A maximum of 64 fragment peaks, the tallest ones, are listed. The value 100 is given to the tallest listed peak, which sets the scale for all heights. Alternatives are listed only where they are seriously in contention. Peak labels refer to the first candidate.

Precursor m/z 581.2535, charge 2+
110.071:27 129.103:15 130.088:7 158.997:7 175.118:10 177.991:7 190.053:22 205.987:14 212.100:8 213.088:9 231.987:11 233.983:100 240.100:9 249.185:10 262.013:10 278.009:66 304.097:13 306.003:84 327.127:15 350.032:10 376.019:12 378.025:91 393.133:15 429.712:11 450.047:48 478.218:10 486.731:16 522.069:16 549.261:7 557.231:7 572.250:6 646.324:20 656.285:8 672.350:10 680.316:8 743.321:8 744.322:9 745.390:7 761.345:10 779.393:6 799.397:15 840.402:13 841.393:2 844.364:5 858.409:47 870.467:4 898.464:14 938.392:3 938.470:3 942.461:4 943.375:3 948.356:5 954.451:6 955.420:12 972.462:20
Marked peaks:
y5	646.324
y6	761.345
y7	858.409
y7^2	429.712
y8	972.462
y8^2	486.731
b1	190.053
b2	304.097
y1-18	129.103
y1-17	130.088
y6-17	744.322
y7-18	840.402
y7-17	841.393
y8-18	954.451
y8-17	955.420
y8-17^2	478.218
b2-64	240.100
parent-18^2	572.250
imm. H	110.071
Likeliest peptide: (+42.01)-M(+15.99)NPDNFTHK
Est. probability: 0.98
Modifications: acetylation on the N-terminus and oxidation on M1 | Molecular formula: C49H72N14O17S | Calculated monoisotopic mass: 1160.4921 Da | Precursor error: +0.3 ppm | Explained intensity: 30% | Bond coverage: 4 of 8 | Order not shown by the fragments: N5-K9

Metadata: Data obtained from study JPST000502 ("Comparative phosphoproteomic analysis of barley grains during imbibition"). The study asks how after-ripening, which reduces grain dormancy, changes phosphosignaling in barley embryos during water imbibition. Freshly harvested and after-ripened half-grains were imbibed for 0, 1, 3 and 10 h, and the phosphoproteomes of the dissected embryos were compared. Recorded for this sample: organism: Hordeum vulgare; strain: Golden Promise; material: embryo; extract: phosphopeptide enrichment (HAMMOC, titania). Digestion of the proteins employed trypsin. Note that the instrument was TripleTOF 5600.